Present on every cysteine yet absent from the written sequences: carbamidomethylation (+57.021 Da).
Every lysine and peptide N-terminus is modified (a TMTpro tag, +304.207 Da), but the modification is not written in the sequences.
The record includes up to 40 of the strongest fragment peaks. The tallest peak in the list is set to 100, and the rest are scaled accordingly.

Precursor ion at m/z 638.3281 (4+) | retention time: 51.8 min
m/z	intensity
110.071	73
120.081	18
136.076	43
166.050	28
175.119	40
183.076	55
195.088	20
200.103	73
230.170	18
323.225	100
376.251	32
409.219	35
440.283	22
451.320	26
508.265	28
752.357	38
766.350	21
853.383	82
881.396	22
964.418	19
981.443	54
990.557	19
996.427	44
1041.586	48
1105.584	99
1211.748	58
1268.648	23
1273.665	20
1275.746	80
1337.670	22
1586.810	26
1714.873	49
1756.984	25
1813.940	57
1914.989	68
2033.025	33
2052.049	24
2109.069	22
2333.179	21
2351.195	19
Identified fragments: 175.12 = y1 +R; 508.27 = y3 +WF; 766.35 = y5 +EE; 853.38 = y6 +S; 981.44 = y7 +Q; 376.25 = b1 +A; 964.42 = y7-NH3; 110.07 = imm. H; 120.08 = imm. F
Suggested sequence: AQLEGHTVQSTLQSEEWFR
Assignment confidence: 90%
Could also be: nothing close
PTMs: only the fixed ones
Chemical formula: C106[13C]7H173N29[15N]2O36
Theoretical neutral mass: 2549.2835 Da
Explained intensity: 23%
Bond coverage: 6 of 18
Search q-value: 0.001
Observed mass: 2549.283 Da
Order not fixed by the main ion series: Q2-L12, W17-F18

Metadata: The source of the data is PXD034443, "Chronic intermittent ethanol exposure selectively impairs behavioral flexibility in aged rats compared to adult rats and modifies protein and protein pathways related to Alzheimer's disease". The sample originates from Rattus norvegicus. Sample details: material: hippocampus; time: young adult (8 weeks old at start); tmt mix: ethanol gavage and water gavage rats; fraction: 21. The digestion used trypsin. Mass spectrometer used: Q Exactive HF.